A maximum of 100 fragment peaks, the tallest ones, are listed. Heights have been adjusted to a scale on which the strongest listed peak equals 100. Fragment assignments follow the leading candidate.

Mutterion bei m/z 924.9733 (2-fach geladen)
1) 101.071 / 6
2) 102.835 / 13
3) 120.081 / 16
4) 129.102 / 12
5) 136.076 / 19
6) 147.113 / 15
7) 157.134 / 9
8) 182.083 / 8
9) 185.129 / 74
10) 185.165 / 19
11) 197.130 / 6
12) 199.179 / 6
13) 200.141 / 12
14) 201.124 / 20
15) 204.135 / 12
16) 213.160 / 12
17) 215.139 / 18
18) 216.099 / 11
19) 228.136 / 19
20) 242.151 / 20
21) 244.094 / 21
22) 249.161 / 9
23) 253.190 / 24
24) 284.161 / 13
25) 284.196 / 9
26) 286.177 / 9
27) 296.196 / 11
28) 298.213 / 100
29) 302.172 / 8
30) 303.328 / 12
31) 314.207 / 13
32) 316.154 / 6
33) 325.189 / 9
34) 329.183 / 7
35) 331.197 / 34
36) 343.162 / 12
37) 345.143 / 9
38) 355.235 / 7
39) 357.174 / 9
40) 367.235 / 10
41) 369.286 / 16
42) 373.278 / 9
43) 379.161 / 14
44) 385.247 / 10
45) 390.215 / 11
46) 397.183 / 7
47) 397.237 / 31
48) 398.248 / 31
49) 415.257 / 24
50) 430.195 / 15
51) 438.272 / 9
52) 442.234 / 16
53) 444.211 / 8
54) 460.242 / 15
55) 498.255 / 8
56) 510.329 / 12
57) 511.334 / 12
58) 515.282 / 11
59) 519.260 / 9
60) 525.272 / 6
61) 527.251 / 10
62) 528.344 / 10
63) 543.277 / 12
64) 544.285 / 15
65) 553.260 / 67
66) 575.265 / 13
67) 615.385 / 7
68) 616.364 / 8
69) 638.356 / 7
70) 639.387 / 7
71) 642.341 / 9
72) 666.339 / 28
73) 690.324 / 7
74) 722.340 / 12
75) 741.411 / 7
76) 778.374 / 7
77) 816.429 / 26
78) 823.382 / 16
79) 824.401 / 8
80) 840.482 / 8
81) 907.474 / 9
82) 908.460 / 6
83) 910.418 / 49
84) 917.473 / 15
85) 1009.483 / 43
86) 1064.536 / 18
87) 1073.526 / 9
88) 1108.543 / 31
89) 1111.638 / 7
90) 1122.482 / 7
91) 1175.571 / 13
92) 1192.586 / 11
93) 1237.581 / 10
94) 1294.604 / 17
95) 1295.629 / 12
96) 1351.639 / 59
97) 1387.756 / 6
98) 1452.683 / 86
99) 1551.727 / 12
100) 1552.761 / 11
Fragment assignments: 120.081: immonium F; 129.102: y1-H2O; 147.113: y1; 157.134: a2; 185.129: b2; 216.099: int TGG; 244.094: int GGE; 284.196: int ALV; 286.177: int VVS; 296.196: int LVT-H2O; 298.213: b3; 314.207: int LVT; 331.197: y3; 343.162: int GGEV; 345.143: int TGGE; 385.247: int ALVT; 442.234: y4-H2O; 460.242: y4; 575.265: y5; 722.340: y6; 741.411: b8; 823.382: y7; 824.401: y16-NH3++; 840.482: b9; 910.418: y8; 1009.483: y9; 1108.543: y10; 1237.581: y11; 1294.604: y12; 1351.639: y13; 1452.683: y14; 1551.727: y15
Peptide call: LALVTGGEVVSTFDEPSK [fairly confident, 90%]
Molecular formula: C82H133N19O29; Mass error: -10.6 ppm; Explained intensity: 47%; Bond coverage: 15 of 17; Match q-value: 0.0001; Neutral mass: 1847.932 Da; Stretches of unproven order: L1-A2, P16-S17

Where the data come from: Digested with trypsin. Ions fragmented via HCD.